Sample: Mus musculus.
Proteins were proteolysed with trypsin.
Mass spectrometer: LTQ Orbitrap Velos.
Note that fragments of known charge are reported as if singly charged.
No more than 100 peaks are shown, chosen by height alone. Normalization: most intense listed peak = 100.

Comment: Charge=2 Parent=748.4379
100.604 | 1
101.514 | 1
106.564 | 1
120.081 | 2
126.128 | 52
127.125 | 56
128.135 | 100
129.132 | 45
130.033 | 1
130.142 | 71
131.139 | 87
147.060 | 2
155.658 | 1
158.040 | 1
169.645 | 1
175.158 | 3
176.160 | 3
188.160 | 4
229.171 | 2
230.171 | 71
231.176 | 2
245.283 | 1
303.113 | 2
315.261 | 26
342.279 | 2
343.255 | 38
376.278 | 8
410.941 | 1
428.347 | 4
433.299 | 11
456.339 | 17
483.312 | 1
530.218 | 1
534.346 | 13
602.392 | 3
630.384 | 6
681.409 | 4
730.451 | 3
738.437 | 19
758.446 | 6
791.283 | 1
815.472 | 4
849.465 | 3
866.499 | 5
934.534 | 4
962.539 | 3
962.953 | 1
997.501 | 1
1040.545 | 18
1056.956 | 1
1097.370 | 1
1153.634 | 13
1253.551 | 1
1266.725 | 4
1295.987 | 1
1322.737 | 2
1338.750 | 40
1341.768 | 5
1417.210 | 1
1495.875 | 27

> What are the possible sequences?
{"(tmt)-IIC(pam)QGFTGK(tmt)": "very strong, 99%"}

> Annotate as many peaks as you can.
120.081 -> F immonium; 126.128 -> reporter ion; 127.125 -> reporter ion; 128.135 -> reporter ion; 129.132 -> reporter ion; 130.142 -> reporter ion; 131.139 -> reporter ion; 230.171 -> cleaved tag; 231.176 -> cleaved tag M+1; 303.113 -> int. C(pam)Q; 315.261 -> a1; 343.255 -> b1; 376.278 -> y1; 428.347 -> a2; 433.299 -> y2; 456.339 -> b2; 534.346 -> y3; 602.392 -> a3; 630.384 -> b3; 681.409 -> y4; 730.451 -> a4; 738.437 -> y5; 758.446 -> b4; 815.472 -> b5; 849.465 -> y6-NH3; 866.499 -> y6; 962.539 -> b6; 1040.545 -> y7; 1153.634 -> y8; 1495.875 -> precursor

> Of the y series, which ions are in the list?
y1, y2, y3, y4, y5, y6, y7 and y8.

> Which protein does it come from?
Succinate--CoA ligase [ADP/GDP-forming] subunit alpha, mitochondrial (Suclg1, Q9WUM5), residues 58 to 66.

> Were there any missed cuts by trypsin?
No site was missed.